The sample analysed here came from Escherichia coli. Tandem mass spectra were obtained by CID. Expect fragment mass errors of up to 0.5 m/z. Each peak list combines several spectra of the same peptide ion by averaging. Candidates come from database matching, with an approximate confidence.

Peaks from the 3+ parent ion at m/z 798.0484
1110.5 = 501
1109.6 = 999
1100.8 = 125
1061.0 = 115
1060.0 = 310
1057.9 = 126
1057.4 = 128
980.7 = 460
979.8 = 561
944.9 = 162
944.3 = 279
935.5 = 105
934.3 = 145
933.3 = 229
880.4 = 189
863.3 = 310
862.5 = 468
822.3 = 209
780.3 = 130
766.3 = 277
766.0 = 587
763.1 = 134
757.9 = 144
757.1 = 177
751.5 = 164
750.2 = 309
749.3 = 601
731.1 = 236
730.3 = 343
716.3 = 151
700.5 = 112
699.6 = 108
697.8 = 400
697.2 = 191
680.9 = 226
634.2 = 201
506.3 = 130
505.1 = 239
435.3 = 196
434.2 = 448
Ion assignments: 434.2 -> y3, 505.1 -> y4, 634.2 -> y5, 680.9 -> b12^2+, 730.3 -> b13^2+, 749.3 -> y6, 750.2 -> y6 M+1, 766.0 -> b14^2+, 822.3 -> b15^2+, 862.5 -> y7, 880.4 -> b16^2+, 933.3 -> y8, 934.3 -> y8 M+1, 944.3 -> b17^2+, 979.8 -> b18^2+, 1060.0 -> b19^2+, 1109.6 -> b20^2+
Assignment: VIEGDKNVNMMEVAIDEAC(+57.02)VR
Certainty: almost certain
Mods: carbamidomethylation on C19
Formula: C98H166N28O35S3
Calculated mass: 2391.1233 Da
Taxon: Escherichia coli
Order taken from the database: V1-E12